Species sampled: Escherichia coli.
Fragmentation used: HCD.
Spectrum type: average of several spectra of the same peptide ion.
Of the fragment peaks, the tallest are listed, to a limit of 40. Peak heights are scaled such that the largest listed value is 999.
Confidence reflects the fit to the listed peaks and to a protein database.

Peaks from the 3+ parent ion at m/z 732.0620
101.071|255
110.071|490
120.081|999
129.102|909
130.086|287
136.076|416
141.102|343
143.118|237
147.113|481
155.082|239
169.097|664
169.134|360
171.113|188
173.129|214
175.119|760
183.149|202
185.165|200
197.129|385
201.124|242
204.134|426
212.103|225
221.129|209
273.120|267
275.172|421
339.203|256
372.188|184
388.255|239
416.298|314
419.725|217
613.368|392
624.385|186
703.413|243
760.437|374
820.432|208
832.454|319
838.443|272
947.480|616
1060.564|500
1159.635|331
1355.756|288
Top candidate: PAIGVGAGN(deam)TPVVIDETADIKR
Est. probability: 0.90
PTMs: deamidation on N9 | Elemental formula: C95H160N26O33 | Theoretical neutral mass: 2193.1641 Da | Share of listed intensity explained: 32% | Bonds covered: 10 of 21 | Order not shown by the fragments: P1-A2, I3-G4, V5-T10, P11-V12, T17-D19, I20-K21
Fragment annotation: 141.102 (a(2)), 169.097 (b(2)), 175.119 (y(1)), 339.203 (b(4)), 416.298 (y(3)), 703.413 (y(6)), 832.454 (y(7)), 947.480 (y(8)), 1060.564 (y(9)), 1159.635 (y(10)), 1355.756 (y(12))